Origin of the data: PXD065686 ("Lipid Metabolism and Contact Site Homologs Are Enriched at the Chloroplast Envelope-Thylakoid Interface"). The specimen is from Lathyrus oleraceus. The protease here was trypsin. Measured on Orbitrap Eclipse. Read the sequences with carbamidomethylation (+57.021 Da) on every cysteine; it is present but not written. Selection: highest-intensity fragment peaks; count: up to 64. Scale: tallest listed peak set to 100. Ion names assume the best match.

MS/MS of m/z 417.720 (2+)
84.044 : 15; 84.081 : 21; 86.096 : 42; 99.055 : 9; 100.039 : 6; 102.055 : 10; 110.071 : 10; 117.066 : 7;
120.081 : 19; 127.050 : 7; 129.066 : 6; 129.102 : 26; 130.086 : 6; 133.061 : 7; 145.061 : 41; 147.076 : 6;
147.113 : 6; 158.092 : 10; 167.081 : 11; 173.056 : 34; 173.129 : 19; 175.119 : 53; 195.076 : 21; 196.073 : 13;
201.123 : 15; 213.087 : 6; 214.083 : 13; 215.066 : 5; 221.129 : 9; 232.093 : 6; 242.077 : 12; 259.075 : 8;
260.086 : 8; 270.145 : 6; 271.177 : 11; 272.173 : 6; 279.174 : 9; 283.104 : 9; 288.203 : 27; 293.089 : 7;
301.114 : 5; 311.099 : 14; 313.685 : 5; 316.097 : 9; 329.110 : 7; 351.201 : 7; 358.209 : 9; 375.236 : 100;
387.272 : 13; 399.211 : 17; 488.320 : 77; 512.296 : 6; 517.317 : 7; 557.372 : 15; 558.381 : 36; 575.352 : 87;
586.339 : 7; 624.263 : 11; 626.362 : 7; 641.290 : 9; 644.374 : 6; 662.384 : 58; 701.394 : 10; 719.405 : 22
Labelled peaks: 175.119 (y1 +R), 288.203 (y2 +I), 375.236 (y3 +S), 488.320 (y4 +L), 575.352 (y5 +S), 662.384 (y6 +S), 719.405 (y7 +G), 173.056 (b2 +DG), 260.086 (b3 +S), 158.092 (y1-NH3), 271.177 (y2-NH3), 358.209 (y3-NH3), 279.174 (y5-H2O²⁺), 644.374 (y6-H2O), 701.394 (y7-H2O), 351.201 (y7-H2O²⁺), 242.077 (b3-H2O), 329.110 (b4-H2O), 145.061 (a2), 232.093 (a3), 173.129 (int SL-CO), 201.123 (int SL), 86.096 (imm(L/I))
Shortlist:
- DGSSLSIR | near certain
Monoisotopic mass: 833.4243 Da | Explained intensity: 61% | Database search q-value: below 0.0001 | Observed mass: 833.425 Da | Residues whose order the peaks leave open: none